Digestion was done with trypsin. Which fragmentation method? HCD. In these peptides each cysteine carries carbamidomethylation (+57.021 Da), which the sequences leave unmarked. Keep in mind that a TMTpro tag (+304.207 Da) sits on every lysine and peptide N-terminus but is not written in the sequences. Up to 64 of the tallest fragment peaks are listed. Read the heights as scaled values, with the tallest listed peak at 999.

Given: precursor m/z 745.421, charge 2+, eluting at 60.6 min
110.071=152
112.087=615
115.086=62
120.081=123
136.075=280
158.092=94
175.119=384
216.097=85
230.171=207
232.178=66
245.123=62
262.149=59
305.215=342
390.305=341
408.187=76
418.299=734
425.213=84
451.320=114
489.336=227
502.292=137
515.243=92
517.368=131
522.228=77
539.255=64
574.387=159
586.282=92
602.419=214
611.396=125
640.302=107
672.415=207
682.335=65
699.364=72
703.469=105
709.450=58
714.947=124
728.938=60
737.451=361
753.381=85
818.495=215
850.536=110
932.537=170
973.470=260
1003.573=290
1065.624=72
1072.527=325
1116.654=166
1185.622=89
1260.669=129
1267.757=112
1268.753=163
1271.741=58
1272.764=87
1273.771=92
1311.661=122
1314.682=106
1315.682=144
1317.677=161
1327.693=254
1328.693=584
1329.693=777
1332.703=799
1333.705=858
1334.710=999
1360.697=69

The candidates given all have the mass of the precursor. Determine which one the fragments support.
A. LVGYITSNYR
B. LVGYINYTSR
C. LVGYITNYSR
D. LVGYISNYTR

C: LVGYITNYSR.

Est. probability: 0.99
Peak assignments: 418.299 [b1]; 112.087 [Imm-R-NH3]; 175.119 [y1]; 737.451 [b4]; 305.215 [intact tag]; 390.305 [a1]; 1072.527 [y9]; 136.075 [Imm-Y]; 973.470 [y8]; 574.387 [b3]; 517.368 [b2]; 850.536 [b5]; 640.302 [y5]; 158.092 [y1-NH3]; 753.381 [y6]; 425.213 [y3]; 522.228 [y4-NH3]; 408.187 [y3-NH3]; 1065.624 [b7]; 539.255 [y4]; 245.123 [y2-NH3]; 262.149 [y2]; 709.450 [a4]